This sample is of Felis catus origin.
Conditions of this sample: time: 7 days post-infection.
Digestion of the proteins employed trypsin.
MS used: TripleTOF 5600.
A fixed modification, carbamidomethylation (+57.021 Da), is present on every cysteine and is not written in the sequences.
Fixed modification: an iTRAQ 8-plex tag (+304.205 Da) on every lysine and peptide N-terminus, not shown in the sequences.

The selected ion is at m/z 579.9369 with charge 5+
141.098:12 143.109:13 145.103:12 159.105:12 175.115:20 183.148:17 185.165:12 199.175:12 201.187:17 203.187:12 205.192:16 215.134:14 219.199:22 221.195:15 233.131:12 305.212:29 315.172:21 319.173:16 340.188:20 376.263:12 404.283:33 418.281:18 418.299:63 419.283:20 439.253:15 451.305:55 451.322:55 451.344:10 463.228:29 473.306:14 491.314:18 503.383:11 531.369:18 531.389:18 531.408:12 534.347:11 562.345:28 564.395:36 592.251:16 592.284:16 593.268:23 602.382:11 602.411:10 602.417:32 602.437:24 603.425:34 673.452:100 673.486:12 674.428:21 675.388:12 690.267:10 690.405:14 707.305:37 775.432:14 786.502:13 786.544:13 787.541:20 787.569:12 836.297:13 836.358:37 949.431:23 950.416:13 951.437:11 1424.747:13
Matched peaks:
ion	m/z
y1	451.322
y2	564.395
b1	404.283
b2	491.314
b3	562.345
b4	690.405
b11	1424.747
b2-H2O	473.306
a3	534.347
cleaved tag	305.212
Match: VSAQNTFGISDPLEVASVVIIK
Posterior probability: 90%
Mods: only the fixed ones
Formula: C117[13C]14H219N31[15N]2O39
Monoisotopic mass: 2894.6578 Da
Intensity explained: 19%
Measured neutral mass: 2894.648 Da
Residues the ladder does not order: N5-D11, P12-I20